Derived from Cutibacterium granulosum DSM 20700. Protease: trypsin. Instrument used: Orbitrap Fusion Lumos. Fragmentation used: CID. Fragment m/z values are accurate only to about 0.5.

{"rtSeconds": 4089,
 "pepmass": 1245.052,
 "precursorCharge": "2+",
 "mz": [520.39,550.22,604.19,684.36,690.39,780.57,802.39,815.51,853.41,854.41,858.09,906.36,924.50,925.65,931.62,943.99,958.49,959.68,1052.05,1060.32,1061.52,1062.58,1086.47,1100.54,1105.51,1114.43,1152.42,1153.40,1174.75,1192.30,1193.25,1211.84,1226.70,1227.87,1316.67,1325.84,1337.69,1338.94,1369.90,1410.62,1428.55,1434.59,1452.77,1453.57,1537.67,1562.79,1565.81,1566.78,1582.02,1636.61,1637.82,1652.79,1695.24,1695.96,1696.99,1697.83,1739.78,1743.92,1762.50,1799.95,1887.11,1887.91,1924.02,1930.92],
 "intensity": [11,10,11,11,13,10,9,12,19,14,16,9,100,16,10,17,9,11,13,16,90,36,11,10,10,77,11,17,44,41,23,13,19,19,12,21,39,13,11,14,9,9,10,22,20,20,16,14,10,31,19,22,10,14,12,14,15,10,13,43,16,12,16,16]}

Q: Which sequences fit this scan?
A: FDAGPDFSAEDYLHAYGLTDER - almost certain

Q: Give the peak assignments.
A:
y(4) 520.39
y(6) 690.39
y(7) 853.41
y(8) 924.50
y(8) isotope 925.65
y(16)^2+ 943.99
y(9) 1061.52
y(9) isotope 1062.58
y(20)^2+ 1114.43
b(11) 1152.42
y(10) 1174.75
y(11) 1337.69
b(13)-H2O 1410.62
b(13) 1428.55
y(12) 1452.77
a(14) 1537.67
b(14) 1565.81
b(14) isotope 1566.78
b(15) 1636.61
y(14) 1652.79
y(15) 1739.78
b(16) 1799.95

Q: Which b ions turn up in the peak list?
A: b11, b13, b14, b15 and b16.